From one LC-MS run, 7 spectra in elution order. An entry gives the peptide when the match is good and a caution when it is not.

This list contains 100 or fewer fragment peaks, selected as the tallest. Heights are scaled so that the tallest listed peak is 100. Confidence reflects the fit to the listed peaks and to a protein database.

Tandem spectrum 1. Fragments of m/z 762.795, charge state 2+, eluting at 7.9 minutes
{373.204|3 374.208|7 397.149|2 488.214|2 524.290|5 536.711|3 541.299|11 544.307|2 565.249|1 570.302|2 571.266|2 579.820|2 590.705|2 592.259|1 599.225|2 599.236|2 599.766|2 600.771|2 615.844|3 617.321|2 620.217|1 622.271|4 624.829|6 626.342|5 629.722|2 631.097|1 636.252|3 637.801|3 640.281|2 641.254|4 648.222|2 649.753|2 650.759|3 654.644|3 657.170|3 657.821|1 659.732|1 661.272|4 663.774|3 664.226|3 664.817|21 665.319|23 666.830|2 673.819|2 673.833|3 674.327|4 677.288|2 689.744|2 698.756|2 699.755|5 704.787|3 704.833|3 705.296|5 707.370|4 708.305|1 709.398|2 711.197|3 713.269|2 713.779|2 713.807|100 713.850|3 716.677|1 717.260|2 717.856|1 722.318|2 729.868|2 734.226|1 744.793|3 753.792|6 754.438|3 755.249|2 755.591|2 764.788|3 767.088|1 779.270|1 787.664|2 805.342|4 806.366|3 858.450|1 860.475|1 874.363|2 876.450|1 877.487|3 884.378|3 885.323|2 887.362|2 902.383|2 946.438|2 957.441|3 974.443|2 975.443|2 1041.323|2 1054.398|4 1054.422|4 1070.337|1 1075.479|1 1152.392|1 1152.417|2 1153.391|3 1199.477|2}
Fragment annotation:
| m/z | ion |
|---|---|
| 373.204 | y3 +PEK |
| 541.299 | y5 +PA |
| 708.305 | y6 +S(+79.97) |
| 805.342 | y7 +P |
| 648.222 | y10^2 +S(+79.97)RS(+79.97) |
| 397.149 | b3 +TKS(+79.97) |
| 1152.392 | b9 |
| 689.744 | b11^2 +PE |
| 707.370 | y7-98 |
| 874.363 | y8-98 |
| 599.236 | y10-98^2 |
| 622.271 | b5-98 |
| 1054.422 | b9-98 |
| 713.807 | prec-98^2 |
| 753.792 | prec-18^2 |
Putative IDs: {"TKS(+79.97)RS(+79.97)PS(+79.97)PAPEK": 0.65, "T(+79.97)KSRS(+79.97)PS(+79.97)PAPEK": 0.10, "none of these": 0.25}
The fragments leave the site open.

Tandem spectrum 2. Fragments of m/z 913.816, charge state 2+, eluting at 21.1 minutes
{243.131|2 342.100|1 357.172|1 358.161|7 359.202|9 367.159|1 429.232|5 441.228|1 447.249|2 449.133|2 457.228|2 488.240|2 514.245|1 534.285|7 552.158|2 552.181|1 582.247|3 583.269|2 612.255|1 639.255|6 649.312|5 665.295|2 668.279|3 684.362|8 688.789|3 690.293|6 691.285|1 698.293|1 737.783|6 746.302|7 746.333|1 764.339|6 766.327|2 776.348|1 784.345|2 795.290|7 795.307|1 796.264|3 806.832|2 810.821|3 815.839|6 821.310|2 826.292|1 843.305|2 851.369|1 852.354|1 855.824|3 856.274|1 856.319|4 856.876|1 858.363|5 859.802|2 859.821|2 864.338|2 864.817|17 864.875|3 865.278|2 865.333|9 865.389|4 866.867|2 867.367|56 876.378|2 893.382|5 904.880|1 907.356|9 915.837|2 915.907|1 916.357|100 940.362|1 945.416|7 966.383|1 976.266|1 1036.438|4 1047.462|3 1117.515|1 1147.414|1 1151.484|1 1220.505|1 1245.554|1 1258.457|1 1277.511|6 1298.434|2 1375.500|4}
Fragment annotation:
| m/z | ion |
|---|---|
| 359.202 | y3 +SPR |
| 488.240 | y4 +E |
| 684.362 | y6 +PV |
| 851.369 | y7 +S(+79.97) |
| 966.383 | y8 +D |
| 1147.414 | y9 +T(+79.97) |
| 552.181 | b5 |
| 976.266 | b8 +QT(+79.97)D |
| 1258.457 | y10-17 |
| 668.279 | y12-98^2 |
| 821.310 | y14-18^2 |
| 367.159 | b4-98 |
| 582.247 | b6-98 |
| 864.817 | prec-98^2 |
Putative IDs: {"S(+79.97)PEASQT(+79.97)DS(+79.97)PVESPR": 0.65, "S(+79.97)PEAS(+79.97)QTDS(+79.97)PVESPR": 0.15, "none of these": 0.20}
The fragments leave the site open.

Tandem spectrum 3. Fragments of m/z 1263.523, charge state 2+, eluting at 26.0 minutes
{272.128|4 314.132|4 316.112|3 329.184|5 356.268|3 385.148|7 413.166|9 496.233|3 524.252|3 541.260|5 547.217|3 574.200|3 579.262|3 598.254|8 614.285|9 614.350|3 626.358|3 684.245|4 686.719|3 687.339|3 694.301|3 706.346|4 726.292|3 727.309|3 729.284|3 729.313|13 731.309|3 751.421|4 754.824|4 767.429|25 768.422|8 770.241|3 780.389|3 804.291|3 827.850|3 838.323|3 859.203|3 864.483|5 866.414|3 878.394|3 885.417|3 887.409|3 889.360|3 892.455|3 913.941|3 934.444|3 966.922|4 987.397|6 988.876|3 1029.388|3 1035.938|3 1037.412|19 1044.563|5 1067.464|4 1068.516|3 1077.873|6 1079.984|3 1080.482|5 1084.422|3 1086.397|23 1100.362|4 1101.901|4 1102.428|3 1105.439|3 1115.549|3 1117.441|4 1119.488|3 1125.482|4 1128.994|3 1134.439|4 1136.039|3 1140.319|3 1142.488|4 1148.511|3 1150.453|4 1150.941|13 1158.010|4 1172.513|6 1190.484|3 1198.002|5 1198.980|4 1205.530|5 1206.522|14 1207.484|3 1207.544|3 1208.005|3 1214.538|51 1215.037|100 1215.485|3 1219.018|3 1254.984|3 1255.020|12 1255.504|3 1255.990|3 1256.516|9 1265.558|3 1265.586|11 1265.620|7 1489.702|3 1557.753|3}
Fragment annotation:
| m/z | ion |
|---|---|
| 385.148 | y3 +DHN |
| 614.285 | y5 +TK |
| 729.313 | y6 +D |
| 987.397 | y8 +EE |
| 1102.428 | y9 +D |
| 1086.397 | y18^2 |
| 1150.453 | y19^2 +K |
| 767.429 | b7 |
| 864.483 | b8 +P |
| 1128.994 | b19^2 |
| 1084.422 | y9-18 |
| 988.876 | y17-98^2 |
| 1037.412 | y18-98^2 |
| 1077.873 | y18-17^2 |
| 1158.010 | y20-98^2 |
| 1198.002 | y20-18^2 |
| 1079.984 | b19-98^2 |
| 1148.511 | b20-98^2 |
| 1214.538 | prec-98^2 |
| 1255.020 | prec-17^2 |
| 316.112 | internal GEE |
| 413.166 | internal PGEE |
| 1080.482 | b19-98^2+i |
| 1215.037 | prec-98^2+i |
Putative IDs: {"LLKPGEEPS(+79.97)EYTDEEDTKDHN": 0.65, "LLKPGEEPSEYT(+79.97)DEEDTKDHN": 0.35}
The fragments leave the site open.

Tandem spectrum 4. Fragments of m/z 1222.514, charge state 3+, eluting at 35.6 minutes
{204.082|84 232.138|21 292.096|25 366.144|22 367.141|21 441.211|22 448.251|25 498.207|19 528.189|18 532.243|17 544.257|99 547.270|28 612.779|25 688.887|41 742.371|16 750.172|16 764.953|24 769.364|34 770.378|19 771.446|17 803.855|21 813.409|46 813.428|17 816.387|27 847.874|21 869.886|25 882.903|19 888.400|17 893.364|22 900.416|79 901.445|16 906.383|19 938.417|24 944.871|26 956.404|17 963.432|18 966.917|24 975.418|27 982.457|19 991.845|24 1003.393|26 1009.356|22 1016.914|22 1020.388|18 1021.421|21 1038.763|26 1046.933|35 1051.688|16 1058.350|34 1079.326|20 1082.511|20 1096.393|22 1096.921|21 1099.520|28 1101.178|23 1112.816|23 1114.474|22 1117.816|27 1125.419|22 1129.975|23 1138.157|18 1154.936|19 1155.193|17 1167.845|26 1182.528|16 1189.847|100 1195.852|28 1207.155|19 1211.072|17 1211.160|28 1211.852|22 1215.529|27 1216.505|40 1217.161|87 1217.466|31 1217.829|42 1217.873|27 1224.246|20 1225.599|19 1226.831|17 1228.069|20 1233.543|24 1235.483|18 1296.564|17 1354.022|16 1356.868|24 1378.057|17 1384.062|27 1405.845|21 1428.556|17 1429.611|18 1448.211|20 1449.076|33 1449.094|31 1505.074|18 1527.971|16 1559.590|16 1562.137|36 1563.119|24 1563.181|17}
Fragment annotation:
| m/z | ion |
|---|---|
| 544.257 | y5 |
| 769.364 | y7 +PQ |
| 900.416 | y8 +M |
| 742.371 | b8 |
| 813.409 | b9 +A |
| 1082.511 | b12 +PGD |
| 882.903 | b18^2 |
| 1449.076 | b27^2 |
| 1378.057 | y25-98^2 |
| 441.211 | b5-18 |
| 1021.421 | b20-18^2 |
| 1189.847 | prec-98^3 |
| 1216.505 | prec-18^3 |
Putative IDs: {"GSGEKPVSAPGDDTESLHS(+79.97)QGEEEFDMPQPPHGH": 0.45, "GSGEKPVSAPGDDTES(+79.97)LHSQGEEEFDMPQPPHGH": 0.10, "none of these": 0.45}
The fragments leave the site open.

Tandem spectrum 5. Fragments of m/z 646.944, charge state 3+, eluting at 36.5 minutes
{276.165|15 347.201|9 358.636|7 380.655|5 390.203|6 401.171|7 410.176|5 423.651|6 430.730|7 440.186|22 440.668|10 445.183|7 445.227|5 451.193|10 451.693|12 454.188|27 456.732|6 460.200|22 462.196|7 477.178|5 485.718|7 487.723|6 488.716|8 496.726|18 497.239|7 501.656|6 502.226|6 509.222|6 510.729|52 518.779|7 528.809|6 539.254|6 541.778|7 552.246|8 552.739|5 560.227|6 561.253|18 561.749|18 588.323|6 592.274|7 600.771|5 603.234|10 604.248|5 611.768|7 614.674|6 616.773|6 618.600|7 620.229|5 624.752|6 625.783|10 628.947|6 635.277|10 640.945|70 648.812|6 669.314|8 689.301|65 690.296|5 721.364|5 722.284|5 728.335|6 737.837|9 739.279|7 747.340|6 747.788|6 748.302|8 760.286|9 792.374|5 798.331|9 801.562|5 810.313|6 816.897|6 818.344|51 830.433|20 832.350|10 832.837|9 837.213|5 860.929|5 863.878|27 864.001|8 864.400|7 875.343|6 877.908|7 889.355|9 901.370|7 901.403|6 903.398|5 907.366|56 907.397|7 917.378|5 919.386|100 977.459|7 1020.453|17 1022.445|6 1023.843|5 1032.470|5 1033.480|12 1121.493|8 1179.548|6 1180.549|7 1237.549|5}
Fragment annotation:
| m/z | ion |
|---|---|
| 276.165 | y2 +TR |
| 347.201 | y3 +A |
| 689.301 | y5 +Y(+79.97)V |
| 818.344 | y6 +E |
| 919.386 | y7 +T |
| 460.200 | y7^2 |
| 1032.470 | y8 +L |
| 1179.548 | y9 +F |
| 669.314 | y11^2 +TG |
| 737.837 | y12^2 +H |
| 863.878 | y14^2 +HD |
| 760.286 | b7 |
| 380.655 | b7^2 |
| 907.366 | b8 +F |
| 454.188 | b8^2 |
| 1020.453 | b9 +L |
| 510.729 | b9^2 |
| 1121.493 | b10 +T |
| 561.253 | b10^2 |
| 625.783 | b11^2 +E |
| 832.350 | b14^2 +Y(+79.97)VA |
| 901.370 | y7-18 |
| 451.193 | y7-18^2 |
| 451.693 | y7-17^2 |
| 889.355 | b8-18 |
| 445.183 | b8-18^2 |
| 552.246 | b10-18^2 |
| 616.773 | b11-18^2 |
| 640.945 | prec-18^3 |
| 561.749 | b10^2+i |
| 1180.549 | y9+i |
Putative IDs: {"PDHDHTGFLTEY(+79.97)VATR": 0.99}

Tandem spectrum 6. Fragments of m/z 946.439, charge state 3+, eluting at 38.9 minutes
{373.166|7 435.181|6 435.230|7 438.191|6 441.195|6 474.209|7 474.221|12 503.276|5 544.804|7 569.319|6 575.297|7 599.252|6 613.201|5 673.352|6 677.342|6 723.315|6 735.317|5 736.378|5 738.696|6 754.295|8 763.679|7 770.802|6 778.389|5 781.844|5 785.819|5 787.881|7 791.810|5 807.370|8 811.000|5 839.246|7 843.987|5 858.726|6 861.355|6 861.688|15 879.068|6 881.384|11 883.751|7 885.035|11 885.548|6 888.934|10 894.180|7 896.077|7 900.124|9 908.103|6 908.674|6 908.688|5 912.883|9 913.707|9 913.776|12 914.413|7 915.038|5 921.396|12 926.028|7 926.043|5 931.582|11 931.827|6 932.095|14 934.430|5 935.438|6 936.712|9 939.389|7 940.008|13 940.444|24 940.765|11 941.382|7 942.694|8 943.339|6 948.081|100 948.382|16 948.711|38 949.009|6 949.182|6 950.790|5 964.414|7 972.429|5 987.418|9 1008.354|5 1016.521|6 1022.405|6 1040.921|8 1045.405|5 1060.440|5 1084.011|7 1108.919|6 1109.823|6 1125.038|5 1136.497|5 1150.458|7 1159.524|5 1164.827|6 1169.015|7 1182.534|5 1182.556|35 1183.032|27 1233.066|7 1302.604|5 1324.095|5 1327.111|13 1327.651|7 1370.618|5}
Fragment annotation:
| m/z | ion |
|---|---|
| 503.276 | y4 |
| 1182.556 | y22^2 |
| 1233.066 | y23^2 +T |
| 1327.111 | y25^2 +ST |
| 1370.618 | y26^2 +S |
| 373.166 | b4 |
| 474.221 | b5 +T |
| 1327.651 | y12-98 |
| 1125.038 | y21-18^2 |
| 1159.524 | b23-17^2 |
| 913.776 | prec-98^3 |
| 940.444 | prec-18^3 |
| 940.765 | prec-17^3 |
Putative IDs: {"PSSTTPTPLVSETGGNS(+79.97)PSDKVDNELK": 0.15, "PSSTTPTPLVSETGGNSPS(+79.97)DKVDNELK": 0.10, "none of these": 0.75}
The fragments leave the site open.

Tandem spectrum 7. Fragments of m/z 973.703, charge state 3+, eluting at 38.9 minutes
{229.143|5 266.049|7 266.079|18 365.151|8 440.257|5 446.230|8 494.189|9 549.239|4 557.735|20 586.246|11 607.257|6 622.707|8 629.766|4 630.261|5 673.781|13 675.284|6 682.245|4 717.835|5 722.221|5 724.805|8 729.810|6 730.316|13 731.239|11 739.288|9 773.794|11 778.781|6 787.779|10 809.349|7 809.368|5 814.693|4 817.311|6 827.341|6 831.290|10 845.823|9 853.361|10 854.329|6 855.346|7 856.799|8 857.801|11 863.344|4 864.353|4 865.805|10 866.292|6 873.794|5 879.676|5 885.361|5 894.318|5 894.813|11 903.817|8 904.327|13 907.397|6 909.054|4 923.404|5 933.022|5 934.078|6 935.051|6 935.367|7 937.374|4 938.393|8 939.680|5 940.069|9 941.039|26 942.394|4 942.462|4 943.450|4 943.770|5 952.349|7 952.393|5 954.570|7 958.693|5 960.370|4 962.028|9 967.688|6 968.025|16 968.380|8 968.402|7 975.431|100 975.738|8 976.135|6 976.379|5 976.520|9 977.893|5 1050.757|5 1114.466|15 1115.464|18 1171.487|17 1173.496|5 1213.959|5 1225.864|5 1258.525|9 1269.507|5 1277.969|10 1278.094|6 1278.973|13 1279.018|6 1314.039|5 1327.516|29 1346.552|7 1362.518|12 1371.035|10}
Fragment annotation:
| m/z | ion |
|---|---|
| 266.079 | y2 +SC(+57.02) |
| 365.151 | y3 +V |
| 494.189 | y4 +E |
| 863.344 | y7 +HTM |
| 1114.466 | y10 +PPG |
| 557.735 | y10^2 |
| 1171.487 | y11 +G |
| 586.246 | y11^2 |
| 1258.525 | y12 +S |
| 629.766 | y12^2 |
| 729.810 | y14^2 +LS |
| 731.239 | b12^2 |
| 787.779 | b13^2 +L |
| 831.290 | b14^2 +S |
| 1277.969 | b23^2 |
| 1327.516 | b24^2 +V |
| 1371.035 | b25^2 +S |
| 440.257 | b4-98 |
| 607.257 | b5-98 |
| 682.245 | b12-98^2 |
| 722.221 | b12-18^2 |
| 778.781 | b13-18^2 |
| 865.805 | b15-18^2 |
| 866.292 | b15-17^2 |
| 854.329 | b16-98^2 |
| 894.318 | b16-18^2 |
| 894.813 | b16-17^2 |
| 1362.518 | b25-17^2 |
| 941.039 | prec-98^3 |
| 967.688 | prec-18^3 |
| 968.025 | prec-17^3 |
| 864.353 | y7+i |
| 1115.464 | y10+i |
Putative IDs: {"S(+79.97)RTLS(+79.97)QSS(+79.97)ESGTLSSGPPGHTMEVSC(+57.02)": 0.40, "S(+79.97)RTLSQS(+79.97)S(+79.97)ESGTLSSGPPGHTMEVSC(+57.02)": 0.10, "SRT(+79.97)LS(+79.97)QSS(+79.97)ESGTLSSGPPGHTMEVSC(+57.02)": 0.10, "S(+79.97)RTLSQSS(+79.97)ES(+79.97)GTLSSGPPGHTMEVSC(+57.02)": 0.10, "none of these": 0.30}
The fragments leave the site open.

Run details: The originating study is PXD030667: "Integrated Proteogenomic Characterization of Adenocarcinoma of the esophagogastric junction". Sample: Homo sapiens. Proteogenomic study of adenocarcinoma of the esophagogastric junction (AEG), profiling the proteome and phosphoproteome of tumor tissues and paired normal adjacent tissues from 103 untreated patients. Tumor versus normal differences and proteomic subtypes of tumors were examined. Protease for the digest: trypsin. Data acquired on autoflex.